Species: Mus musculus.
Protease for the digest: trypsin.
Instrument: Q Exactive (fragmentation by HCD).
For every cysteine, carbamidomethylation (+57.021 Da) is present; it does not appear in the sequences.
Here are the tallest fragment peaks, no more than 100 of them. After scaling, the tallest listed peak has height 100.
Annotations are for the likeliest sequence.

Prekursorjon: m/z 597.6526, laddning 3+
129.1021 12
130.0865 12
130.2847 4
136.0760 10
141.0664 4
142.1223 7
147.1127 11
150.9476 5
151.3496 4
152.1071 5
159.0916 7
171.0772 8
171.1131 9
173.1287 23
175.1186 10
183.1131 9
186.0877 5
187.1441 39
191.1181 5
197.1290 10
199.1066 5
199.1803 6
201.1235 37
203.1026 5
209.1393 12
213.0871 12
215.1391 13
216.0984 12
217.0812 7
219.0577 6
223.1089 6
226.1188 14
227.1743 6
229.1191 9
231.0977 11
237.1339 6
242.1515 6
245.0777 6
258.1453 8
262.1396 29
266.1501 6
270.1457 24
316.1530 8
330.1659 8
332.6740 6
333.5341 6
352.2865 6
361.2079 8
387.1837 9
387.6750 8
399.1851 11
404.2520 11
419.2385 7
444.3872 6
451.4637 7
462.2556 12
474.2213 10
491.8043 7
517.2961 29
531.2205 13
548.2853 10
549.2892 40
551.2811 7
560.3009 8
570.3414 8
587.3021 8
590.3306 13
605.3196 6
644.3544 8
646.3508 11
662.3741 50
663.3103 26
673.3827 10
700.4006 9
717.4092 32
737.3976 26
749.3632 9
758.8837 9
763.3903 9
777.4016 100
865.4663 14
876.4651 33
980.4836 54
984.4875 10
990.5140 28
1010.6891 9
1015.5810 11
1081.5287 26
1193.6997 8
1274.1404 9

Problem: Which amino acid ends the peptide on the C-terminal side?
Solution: The residue is lysine (K).

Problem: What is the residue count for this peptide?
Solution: It has 17 residues.

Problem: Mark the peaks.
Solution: 147.1127 y1 +K, 262.1396 y2 +D, 361.2079 y3 +V, 462.2556 y4 +T, 549.2892 y5 +S, 662.3741 y6 +L, 777.4016 y7 +D, 876.4651 y8 +V, 990.5140 y9 +N, 201.1235 b2 +IS, 587.3021 b6, 129.1021 y1-H2O, 130.0865 y1-NH3, 644.3544 y6-H2O, 183.1131 b2-H2O, 173.1287 a2, 316.1530 DLS internal, 330.1659 TEV internal

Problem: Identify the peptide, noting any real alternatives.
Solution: ISTEVGITNVDLSTVDK (99%)